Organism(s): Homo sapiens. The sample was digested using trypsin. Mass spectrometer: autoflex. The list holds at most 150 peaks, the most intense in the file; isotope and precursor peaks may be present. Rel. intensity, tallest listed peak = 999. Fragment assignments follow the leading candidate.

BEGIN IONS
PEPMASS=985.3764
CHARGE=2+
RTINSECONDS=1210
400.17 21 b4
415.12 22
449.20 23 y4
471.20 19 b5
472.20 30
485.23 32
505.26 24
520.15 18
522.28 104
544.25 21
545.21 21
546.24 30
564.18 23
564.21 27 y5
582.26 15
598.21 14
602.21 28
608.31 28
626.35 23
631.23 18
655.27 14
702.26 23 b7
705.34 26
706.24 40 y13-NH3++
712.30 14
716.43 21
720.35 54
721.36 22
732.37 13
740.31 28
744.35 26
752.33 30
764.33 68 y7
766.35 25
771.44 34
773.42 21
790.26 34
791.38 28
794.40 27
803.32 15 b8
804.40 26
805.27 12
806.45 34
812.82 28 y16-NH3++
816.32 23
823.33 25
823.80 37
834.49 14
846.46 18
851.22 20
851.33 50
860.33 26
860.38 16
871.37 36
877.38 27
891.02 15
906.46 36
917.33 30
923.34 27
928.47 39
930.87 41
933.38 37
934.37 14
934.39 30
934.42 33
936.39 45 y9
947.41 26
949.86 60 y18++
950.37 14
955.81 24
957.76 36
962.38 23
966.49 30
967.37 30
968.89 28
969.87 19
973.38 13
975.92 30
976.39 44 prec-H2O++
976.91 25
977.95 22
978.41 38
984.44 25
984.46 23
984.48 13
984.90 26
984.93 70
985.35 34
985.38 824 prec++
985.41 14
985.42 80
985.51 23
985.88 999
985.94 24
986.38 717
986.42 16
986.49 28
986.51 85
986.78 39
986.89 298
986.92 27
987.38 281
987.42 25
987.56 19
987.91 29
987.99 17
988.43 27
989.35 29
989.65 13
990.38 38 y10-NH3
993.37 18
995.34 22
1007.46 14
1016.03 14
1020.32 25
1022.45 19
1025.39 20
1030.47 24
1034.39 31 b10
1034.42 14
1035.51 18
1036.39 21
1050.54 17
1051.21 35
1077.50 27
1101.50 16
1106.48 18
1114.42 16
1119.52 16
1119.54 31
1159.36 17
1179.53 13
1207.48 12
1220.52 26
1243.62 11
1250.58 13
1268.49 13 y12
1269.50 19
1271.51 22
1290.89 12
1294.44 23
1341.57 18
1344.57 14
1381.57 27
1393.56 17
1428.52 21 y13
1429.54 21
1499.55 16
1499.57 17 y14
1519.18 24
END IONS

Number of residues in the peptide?
The peptide is 19 residues long.

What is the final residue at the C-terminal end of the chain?
Arginine [R].

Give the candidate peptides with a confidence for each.
APC[Carbamidomethyl]AAAC[Carbamidomethyl]TC[Carbamidomethyl]AGDSLDC[Carbamidomethyl]GGR 0.99

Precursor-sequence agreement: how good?
Computed m/z 985.3846, giving -8.3 ppm error.

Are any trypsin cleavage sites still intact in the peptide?
No missed cleavages.